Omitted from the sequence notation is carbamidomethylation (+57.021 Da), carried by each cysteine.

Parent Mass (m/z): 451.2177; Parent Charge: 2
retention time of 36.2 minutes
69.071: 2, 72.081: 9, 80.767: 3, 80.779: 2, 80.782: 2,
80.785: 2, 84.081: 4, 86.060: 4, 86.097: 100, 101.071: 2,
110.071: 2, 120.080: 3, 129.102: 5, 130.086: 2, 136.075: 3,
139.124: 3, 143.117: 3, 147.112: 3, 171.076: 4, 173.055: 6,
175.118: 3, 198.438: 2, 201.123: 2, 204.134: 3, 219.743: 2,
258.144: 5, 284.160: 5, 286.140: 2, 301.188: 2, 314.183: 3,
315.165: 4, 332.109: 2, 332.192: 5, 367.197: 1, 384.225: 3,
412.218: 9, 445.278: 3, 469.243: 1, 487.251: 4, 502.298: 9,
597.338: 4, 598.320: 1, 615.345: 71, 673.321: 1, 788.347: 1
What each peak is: y1 +K at 147.11, y5 at 673.32, y6 +D at 788.35, y1-H2O at 129.10, y1-NH3 at 130.09, a2 at 201.12, DSE internal at 332.11, imm. K-NH3 at 84.08, imm. L/I at 86.10, imm. F at 120.08, imm. Y at 136.08
Possible identities: {"IDSEFYK": "fairly confident, 90%"}
Mods: none | Elemental formula: C42H60N8O14 | Share of listed intensity explained: 41% | Bonds covered: 3 of 6 | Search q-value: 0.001 | Protein match: Nucleosome assembly protein (A0A5K4F8R8) | Position in protein: 60-66 | Organism: Schistosoma mansoni | Order not fixed by the main ion series: S3-Y6

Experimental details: The sample comes from Schistosoma mansoni. Sample conditions: material: esophageal fragment of adult worm; time: adult, 45 days after mouse infection. Cleavage enzyme: trypsin. Recorded on Q Exactive HF.